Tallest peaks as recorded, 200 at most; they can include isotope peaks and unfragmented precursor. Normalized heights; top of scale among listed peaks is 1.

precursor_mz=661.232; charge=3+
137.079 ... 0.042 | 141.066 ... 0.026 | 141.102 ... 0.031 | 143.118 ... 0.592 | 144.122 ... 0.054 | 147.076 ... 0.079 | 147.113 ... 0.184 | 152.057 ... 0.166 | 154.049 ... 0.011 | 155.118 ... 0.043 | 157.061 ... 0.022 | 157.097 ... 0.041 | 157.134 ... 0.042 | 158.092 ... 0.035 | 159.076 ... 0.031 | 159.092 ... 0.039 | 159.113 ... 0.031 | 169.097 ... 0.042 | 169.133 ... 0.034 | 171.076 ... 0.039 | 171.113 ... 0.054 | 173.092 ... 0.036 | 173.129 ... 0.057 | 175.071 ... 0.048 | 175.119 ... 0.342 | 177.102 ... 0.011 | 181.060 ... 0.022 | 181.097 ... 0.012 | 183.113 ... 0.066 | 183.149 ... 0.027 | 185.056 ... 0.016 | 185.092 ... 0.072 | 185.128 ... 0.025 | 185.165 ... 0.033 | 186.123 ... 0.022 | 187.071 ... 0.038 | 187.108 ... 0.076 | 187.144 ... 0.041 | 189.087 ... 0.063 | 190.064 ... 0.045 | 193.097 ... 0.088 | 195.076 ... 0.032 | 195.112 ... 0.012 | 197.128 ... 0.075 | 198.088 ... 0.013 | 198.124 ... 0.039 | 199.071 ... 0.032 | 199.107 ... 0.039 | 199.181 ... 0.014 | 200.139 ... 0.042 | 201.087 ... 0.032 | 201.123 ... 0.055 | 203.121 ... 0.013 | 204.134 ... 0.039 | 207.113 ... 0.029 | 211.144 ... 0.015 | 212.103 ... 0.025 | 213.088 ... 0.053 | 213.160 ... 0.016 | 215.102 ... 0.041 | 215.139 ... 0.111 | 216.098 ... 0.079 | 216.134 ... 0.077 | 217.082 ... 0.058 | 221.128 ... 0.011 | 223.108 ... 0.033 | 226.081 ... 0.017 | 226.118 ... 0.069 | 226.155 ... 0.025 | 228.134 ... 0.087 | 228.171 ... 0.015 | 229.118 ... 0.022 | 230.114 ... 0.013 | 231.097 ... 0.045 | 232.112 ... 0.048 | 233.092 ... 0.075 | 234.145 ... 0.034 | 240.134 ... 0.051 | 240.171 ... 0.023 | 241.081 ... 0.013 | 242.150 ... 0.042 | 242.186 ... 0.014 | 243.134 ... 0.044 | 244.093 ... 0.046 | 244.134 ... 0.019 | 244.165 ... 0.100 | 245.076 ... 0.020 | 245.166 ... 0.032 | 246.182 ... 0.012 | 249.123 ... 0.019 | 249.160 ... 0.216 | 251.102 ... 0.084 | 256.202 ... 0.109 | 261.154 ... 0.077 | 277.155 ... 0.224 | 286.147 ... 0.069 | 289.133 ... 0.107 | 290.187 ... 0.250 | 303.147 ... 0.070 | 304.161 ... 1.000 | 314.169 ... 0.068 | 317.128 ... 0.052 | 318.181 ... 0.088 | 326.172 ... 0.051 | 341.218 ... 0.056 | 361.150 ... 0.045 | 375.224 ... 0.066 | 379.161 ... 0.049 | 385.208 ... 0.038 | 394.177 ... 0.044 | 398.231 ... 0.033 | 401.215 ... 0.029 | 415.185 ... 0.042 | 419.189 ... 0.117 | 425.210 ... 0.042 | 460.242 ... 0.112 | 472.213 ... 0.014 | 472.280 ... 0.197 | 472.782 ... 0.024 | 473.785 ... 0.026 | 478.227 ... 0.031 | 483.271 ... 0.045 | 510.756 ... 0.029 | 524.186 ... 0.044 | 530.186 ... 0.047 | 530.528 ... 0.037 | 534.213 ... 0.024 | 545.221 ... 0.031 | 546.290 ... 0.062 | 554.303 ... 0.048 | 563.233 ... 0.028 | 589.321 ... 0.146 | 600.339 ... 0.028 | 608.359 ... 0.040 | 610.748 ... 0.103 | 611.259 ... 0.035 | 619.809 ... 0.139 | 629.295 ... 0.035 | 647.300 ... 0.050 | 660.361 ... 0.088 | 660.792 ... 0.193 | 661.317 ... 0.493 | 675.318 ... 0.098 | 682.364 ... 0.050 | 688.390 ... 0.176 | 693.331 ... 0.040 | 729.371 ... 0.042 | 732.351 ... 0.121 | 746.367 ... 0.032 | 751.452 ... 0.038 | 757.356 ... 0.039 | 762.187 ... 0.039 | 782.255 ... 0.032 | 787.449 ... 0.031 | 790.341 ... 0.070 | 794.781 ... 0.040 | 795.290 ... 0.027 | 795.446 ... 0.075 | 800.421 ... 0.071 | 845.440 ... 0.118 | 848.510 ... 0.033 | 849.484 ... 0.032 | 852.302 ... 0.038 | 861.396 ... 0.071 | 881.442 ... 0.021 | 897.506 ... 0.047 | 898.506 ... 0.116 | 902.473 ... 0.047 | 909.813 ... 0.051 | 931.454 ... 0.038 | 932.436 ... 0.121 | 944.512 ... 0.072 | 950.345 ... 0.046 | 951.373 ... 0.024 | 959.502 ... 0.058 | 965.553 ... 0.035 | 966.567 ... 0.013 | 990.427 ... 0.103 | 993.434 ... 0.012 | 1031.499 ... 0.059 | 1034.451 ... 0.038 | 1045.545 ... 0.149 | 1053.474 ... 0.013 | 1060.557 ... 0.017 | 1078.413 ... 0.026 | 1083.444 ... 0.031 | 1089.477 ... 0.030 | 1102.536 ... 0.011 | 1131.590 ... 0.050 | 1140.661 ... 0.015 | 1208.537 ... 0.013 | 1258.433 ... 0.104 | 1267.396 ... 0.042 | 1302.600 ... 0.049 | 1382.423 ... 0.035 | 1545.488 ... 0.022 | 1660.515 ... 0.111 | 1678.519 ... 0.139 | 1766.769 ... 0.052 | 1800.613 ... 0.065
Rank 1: YDDSQDHFC[Carbamidomethyl]ELDDER, carrying a calcium ion in place of two protons (+37.947 Da) at an undetermined site [0.40]
Neutral mass: 1980.674 Da
Identified fragments:
m/z 304.161: y2
m/z 175.119: y1
m/z 1678.519: b13
m/z 419.189: y3
m/z 1660.515: b13-H2O
m/z 610.748: y9++
m/z 251.102: a2
m/z 1800.613: y14-H2O
m/z 909.813: y14++
m/z 647.300: y5
m/z 794.781: y12++
m/z 762.187: b6
m/z 852.302: y13++
m/z 158.092: y1-NH3
m/z 629.295: y5-H2O
m/z 782.255: b12++
m/z 1083.444: y8
m/z 534.213: y4
m/z 1545.488: b12-H2O

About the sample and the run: Sample source (organism): Mus musculus. Conditions of this sample: strain: NOD; material: pancreatic islets. Cleavage enzyme: trypsin. Recorded on timsTOF. Note that fragments of known charge are reported as if singly charged.